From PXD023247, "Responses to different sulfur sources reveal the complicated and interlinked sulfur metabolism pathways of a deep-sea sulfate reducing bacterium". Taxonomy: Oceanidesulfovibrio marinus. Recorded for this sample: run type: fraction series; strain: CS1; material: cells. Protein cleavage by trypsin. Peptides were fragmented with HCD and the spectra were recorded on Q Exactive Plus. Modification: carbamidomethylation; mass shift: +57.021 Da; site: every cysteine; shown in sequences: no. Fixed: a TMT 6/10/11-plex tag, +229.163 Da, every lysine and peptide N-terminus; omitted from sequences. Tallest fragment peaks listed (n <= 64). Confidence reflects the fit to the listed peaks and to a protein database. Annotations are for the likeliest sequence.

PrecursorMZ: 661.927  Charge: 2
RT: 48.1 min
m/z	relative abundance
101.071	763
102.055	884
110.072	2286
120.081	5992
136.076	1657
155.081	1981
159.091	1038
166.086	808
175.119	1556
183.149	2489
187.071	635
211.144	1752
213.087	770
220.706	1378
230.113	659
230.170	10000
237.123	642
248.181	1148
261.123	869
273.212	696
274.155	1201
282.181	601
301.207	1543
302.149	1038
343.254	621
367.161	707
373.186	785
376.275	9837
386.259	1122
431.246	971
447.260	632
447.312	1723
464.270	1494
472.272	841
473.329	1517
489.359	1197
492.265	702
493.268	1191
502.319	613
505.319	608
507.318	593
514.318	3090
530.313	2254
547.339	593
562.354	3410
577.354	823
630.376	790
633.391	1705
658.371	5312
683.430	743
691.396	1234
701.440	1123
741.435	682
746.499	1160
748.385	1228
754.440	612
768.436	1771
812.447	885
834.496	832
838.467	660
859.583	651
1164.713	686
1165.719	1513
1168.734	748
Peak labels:
376.28  y_1
489.36  y_2
746.50  y_5
859.58  y_6
301.21  b_1
464.27  b_2
577.35  b_3
834.50  b_6
273.21  a_1
136.08  imm. Y
230.17  whole tag
Candidates:
  AYISGLLK | near certain, 98%
Chemical formula: C57[13C]8H109N11[15N]2O15
Calculated mass: 1321.8375 Da
Bond coverage: 5 of 7
Precursor neutral mass: 1321.839 Da
Order taken from the database: S4-L6